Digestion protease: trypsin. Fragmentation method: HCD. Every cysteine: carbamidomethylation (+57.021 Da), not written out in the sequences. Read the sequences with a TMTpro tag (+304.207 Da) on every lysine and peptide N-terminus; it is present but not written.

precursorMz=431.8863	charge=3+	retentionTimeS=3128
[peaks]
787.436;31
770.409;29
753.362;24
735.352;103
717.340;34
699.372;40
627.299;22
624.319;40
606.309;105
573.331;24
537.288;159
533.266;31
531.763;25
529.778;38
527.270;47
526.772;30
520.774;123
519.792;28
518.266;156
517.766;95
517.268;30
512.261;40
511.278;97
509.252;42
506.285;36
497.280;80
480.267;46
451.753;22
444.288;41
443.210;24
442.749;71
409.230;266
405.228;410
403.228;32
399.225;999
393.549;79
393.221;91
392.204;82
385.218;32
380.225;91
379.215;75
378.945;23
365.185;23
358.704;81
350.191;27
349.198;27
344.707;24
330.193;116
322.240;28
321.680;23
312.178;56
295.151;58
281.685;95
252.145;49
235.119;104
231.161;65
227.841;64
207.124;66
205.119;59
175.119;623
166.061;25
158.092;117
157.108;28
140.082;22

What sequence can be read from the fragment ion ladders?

The 3+ precursor at m/z 431.8863 corresponds to a neutral mass of 1292.637 Da.

Beginning at water plus a proton (19.018), read the y ions from the C-terminus:
y1 175.119: +156.101 = R
y2 312.178: +137.059 = H
y3 409.230: +97.052 = P
y4 480.267: +71.037 = A
y5 537.288: +57.021 = G
MH+ exceeds the last y ion by 756.36, corresponding to unidentified residues

Result: (756.36 Da)GAPHR, incomplete where a mass is shown.

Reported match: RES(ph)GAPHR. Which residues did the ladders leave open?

The gap of 756.36 is (tmtpro)-RES(ph), calculated 756.349.
Peptide mass: 1292.631 Da (calculated).

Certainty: 99%
Interpreted peaks: y1 (175.119) | y2 (312.178) | y3 (409.230) | y3 2+ (205.119) | y4 (480.267) | y5 (537.288) | b1 2+ (231.161) | b5 2+ (443.210) | y1-H2O (157.108) | y1-NH3 (158.092) | y2-NH3 (295.151) | y3-NH3 (392.204) | y6-H3PO4 (606.309) | y7-H3PO4 (735.352) | b2-NH3 (573.331) | b3-H3PO4 2+ (330.193) | b4-H3PO4 2+ (358.704) | b5-H3PO4 (787.436) | b6-H3PO4 2+ (442.749) | b7-H3PO4 2+ (511.278) | parent-H3PO4 3+ (399.225) | internal PH-CO (207.124) | internal PH (235.119)